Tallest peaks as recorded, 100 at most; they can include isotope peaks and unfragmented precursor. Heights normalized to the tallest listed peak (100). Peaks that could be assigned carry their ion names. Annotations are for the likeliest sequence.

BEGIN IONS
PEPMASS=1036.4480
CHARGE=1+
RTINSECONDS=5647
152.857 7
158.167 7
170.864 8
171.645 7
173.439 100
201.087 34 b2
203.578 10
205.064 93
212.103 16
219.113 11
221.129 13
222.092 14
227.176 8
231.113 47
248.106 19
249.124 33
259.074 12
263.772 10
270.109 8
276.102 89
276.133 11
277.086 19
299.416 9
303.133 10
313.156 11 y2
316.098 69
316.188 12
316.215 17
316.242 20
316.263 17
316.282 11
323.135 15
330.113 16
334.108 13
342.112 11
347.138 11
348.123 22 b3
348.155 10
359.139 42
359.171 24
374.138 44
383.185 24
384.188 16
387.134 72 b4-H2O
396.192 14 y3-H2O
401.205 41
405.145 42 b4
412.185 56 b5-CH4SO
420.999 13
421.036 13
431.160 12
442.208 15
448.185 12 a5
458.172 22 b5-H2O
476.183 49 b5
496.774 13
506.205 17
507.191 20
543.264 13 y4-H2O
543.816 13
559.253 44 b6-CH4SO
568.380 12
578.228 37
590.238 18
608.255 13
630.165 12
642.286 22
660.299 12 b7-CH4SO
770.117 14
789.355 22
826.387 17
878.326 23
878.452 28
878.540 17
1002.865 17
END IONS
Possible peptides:
* AEM[+15.9949]GAFTFF, 99%
Chemical formula: C49H65N9O14S
Theoretical neutral mass: 1035.4372 Da
Precursor error: +3.4 ppm
Share of listed intensity explained: 23%
Measured neutral mass: 1035.441 Da

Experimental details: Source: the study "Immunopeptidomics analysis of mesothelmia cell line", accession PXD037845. The sample originates from Homo sapiens. HLA class I immunopeptidome of a patient-derived epithelioid mesothelioma cell line, explored to find candidate tumor antigens (cancer testis antigens, endogenous retrovirus-derived and modified peptides) for vaccines. HLA-I peptides were immunoprecipitated from one cell line and fractionated into 10 pooled RP-HPLC fractions, each analysed by LC-MS/MS. Enzyme field: none; sample not digested. Acquired on Orbitrap Fusion.